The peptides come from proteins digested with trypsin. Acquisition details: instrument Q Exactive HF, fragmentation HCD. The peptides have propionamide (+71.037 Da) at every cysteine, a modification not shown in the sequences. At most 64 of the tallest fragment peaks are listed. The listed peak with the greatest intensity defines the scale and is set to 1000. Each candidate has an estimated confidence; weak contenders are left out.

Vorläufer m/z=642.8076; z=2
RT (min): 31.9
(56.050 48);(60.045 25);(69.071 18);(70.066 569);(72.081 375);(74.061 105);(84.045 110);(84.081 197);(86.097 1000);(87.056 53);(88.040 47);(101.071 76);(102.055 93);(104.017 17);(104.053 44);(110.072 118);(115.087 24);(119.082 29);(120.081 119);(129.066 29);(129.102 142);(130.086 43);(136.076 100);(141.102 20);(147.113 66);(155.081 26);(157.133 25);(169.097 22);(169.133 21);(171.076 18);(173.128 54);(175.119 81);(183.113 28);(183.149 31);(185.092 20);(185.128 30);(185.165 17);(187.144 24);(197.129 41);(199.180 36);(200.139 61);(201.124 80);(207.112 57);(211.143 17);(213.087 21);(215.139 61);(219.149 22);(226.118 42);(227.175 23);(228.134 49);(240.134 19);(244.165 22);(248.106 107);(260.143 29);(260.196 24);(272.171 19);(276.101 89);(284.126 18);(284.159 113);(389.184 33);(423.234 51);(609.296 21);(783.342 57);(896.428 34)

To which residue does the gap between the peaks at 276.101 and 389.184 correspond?
The gap is 113.083, which matches leucine or isoleucine (L/I), residue mass 113.084.

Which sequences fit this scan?
* TCLICADTFR (99%)

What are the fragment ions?
y1: 175.119
y3: 423.234
y5: 609.296
y6: 783.342
y7: 896.428
b2: 276.101
b3: 389.184
a1: 74.061
a2: 248.106
imm L/I: 86.097
imm D: 88.040
imm F: 120.081

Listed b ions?
b2 and b3.

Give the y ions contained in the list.
y1, y3, y5, y6 and y7.

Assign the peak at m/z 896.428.
For m/z 896.428, the assignment is y7: the last 7 residues (ICADTFR), charge 1+.